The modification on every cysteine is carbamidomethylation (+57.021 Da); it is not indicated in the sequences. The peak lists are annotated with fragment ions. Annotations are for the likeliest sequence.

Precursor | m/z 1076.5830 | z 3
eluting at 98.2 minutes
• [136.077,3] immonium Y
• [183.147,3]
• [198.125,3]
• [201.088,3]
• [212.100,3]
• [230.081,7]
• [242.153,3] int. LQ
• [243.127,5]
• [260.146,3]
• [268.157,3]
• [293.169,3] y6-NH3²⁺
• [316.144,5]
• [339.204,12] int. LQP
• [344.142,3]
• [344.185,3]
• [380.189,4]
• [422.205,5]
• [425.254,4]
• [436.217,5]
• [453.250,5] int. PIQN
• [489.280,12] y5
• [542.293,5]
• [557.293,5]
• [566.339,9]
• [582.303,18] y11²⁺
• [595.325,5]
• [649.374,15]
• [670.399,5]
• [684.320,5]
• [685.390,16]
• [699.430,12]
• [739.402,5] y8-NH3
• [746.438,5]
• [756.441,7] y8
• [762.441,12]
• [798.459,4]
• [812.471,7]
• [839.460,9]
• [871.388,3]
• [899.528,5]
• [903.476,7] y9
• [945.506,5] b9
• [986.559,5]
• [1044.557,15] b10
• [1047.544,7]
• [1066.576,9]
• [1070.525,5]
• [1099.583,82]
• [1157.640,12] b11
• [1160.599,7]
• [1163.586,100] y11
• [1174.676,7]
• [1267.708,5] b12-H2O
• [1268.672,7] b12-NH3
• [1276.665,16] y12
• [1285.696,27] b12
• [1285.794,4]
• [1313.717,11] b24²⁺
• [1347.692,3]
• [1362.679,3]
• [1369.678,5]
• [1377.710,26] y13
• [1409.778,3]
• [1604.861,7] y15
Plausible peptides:
1. GELSTIKSEVLQPIQNLTIPYM[Oxidation]GPISGGLR (highly likely)
Mods: oxidation on M22
Chemical formula: C143H239N37O45S
Mass error: +0.0 ppm
Matched intensity: 49%
Backbone bonds with an ion: 12 of 29
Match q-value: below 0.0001
Protein match: Uncharacterized protein lgals4 isoform X3 (lgals4, A0A9R0BDJ3)
Neutral mass: 3226.727 Da

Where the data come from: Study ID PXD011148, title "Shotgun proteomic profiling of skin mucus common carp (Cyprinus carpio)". The sample was prepared from Cyprinus carpio. The protease here was trypsin. Source instrument: TripleTOF 5600.